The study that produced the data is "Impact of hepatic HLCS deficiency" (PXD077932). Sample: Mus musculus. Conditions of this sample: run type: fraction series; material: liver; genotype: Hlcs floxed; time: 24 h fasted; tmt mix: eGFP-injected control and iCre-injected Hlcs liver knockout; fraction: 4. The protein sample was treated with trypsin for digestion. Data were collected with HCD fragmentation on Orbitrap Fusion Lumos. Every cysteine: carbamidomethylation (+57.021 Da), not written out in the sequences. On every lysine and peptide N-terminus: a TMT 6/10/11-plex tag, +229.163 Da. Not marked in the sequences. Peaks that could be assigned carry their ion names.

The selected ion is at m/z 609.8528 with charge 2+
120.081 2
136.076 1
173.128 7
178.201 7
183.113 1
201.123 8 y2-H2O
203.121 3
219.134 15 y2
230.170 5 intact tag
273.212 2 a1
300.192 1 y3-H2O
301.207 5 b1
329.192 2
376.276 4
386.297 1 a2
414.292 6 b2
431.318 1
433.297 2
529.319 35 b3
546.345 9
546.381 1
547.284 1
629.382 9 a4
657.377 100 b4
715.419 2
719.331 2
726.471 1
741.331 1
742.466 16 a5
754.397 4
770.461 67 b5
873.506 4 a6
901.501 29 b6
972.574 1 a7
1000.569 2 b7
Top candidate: ALDQIMVTV, near certain, 99%
Elemental formula: C51[13C]4H96N11[15N]O16S | Theoretical neutral mass: 1217.6893 Da | Mass error: +1.5 ppm | Share of listed intensity explained: 85% | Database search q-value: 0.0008 | Species: Mus musculus | Measured neutral mass: 1217.691 Da